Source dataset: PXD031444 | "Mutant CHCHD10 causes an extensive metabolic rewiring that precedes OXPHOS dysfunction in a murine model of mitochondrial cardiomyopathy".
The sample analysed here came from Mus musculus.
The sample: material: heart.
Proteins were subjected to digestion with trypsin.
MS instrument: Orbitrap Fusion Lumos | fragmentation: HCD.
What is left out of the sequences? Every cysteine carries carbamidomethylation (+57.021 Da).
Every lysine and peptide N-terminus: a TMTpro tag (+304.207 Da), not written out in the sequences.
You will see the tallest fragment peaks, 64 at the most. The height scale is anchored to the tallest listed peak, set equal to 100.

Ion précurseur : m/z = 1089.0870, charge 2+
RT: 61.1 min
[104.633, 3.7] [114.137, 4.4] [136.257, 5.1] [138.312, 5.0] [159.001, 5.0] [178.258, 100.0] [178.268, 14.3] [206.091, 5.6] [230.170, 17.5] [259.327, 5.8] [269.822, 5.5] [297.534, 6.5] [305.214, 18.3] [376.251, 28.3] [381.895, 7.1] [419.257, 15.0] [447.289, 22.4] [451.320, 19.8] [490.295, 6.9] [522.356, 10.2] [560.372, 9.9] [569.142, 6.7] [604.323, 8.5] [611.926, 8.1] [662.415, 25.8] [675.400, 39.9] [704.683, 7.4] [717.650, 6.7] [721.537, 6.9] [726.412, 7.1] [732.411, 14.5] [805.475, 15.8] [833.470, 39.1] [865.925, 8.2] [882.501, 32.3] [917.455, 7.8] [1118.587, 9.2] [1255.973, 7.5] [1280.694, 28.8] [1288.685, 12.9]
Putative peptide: AALDGTPGMIGYGM(+15.99)AK, probability 0.99
Mods: oxidation on M14; Precursor mass error: +3.5 ppm; Protein: Dihydropteridine reductase (Qdpr, Q8BVI4); Organism: Mus musculus; Residues whose order the peaks leave open: P7-M9, I10-G11, G13-M14
Fragment assignments:
[104.633, 3.7] [unassigned] [114.137, 4.4] [unassigned] [136.257, 5.1] [unassigned] [138.312, 5.0] [unassigned] [159.001, 5.0] [unassigned] [178.258, 100.0] [unassigned] [178.268, 14.3] [unassigned] [206.091, 5.6] [unassigned] [230.170, 17.5] [unassigned] [259.327, 5.8] [unassigned] [269.822, 5.5] [unassigned] [297.534, 6.5] [unassigned] [305.214, 18.3] [intact tag] [376.251, 28.3] [b1] [381.895, 7.1] [unassigned] [419.257, 15.0] [unassigned] [447.289, 22.4] [b2] [451.320, 19.8] [y1] [490.295, 6.9] [unassigned] [522.356, 10.2] [y2] [560.372, 9.9] [b3] [569.142, 6.7] [unassigned] [604.323, 8.5] [unassigned] [611.926, 8.1] [unassigned] [662.415, 25.8] [y4-64] [675.400, 39.9] [b4] [704.683, 7.4] [unassigned] [717.650, 6.7] [unassigned] [721.537, 6.9] [unassigned] [726.412, 7.1] [y4] [732.411, 14.5] [b5] [805.475, 15.8] [a6] [833.470, 39.1] [b6] [865.925, 8.2] [unassigned] [882.501, 32.3] [y6-64] [917.455, 7.8] [unassigned] [1118.587, 9.2] [b9] [1255.973, 7.5] [unassigned] [1280.694, 28.8] [y10-64] [1288.685, 12.9] [b11]